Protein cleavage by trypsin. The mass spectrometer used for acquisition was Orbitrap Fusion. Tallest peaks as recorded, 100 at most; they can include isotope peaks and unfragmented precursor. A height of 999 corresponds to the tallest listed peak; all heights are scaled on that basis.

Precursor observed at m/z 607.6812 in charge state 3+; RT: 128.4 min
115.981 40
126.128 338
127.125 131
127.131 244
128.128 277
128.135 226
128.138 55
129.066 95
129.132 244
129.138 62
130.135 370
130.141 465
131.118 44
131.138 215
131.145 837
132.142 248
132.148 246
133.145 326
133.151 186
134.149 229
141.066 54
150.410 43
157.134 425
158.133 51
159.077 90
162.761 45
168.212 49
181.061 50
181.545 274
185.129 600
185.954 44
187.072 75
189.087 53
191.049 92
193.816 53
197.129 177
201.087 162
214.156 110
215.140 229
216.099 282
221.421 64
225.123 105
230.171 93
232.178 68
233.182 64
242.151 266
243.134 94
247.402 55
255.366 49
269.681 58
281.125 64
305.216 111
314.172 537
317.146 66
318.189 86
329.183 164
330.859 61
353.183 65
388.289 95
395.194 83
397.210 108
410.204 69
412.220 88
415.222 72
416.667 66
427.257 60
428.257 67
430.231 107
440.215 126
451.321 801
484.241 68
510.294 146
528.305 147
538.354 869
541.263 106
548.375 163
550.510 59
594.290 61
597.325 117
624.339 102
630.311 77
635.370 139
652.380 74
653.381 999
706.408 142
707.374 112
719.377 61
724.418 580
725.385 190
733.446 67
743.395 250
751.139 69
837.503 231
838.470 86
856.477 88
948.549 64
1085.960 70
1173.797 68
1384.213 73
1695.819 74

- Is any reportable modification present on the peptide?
  Yes. Mods: a TMTpro tag on K14.

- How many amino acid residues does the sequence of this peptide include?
  14 residues long.

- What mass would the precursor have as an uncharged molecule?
  The value is 1820.022 Da, the product of (m/z − 1.00728) and 3.

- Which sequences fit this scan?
  IAELTSQLQLADSK[TMTpro]
P(correct): 99%

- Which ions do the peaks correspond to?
  126.128 = tag reporter, 127.125 = tag reporter, 127.131 = tag reporter, 128.128 = tag reporter, 128.135 = tag reporter, 128.138 = tag reporter, 129.132 = tag reporter, 129.138 = tag reporter, 130.135 = tag reporter, 130.141 = tag reporter, 131.138 = tag reporter, 131.145 = tag reporter, 132.142 = tag reporter, 132.148 = tag reporter, 133.145 = tag reporter, 133.151 = tag reporter, 134.149 = tag reporter, 157.134 = a2, 159.077 = internal AD-CO, 185.129 = b2, 187.072 = internal AD, 189.087 = internal TS, 197.129 = internal LT-H2O, 201.087 = internal AE, 214.156 = internal QL-CO, 215.140 = internal LT, 216.099 = internal SQ, 225.123 = internal EL-H2O, 242.151 = internal QL, 243.134 = internal EL, 269.681 = y2(2+), 305.216 = whole tag, 314.172 = b3, 317.146 = internal TSQ, 318.189 = y3-H2O(2+), 329.183 = internal SQL, 415.222 = internal AELT, 427.257 = b4, 430.231 = internal LTSQ, 451.321 = y1, 510.294 = b5-H2O, 528.305 = b5, 538.354 = y2, 597.325 = b6-H2O, 635.370 = y3-H2O, 653.381 = y3, 706.408 = y4-H2O, 724.418 = y4, 725.385 = b7-H2O, 743.395 = b7, 837.503 = y5, 838.470 = b8-H2O, 856.477 = b8

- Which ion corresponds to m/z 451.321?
  The identity of the m/z 451.321 peak is y1: the last residue (K), charge 1+.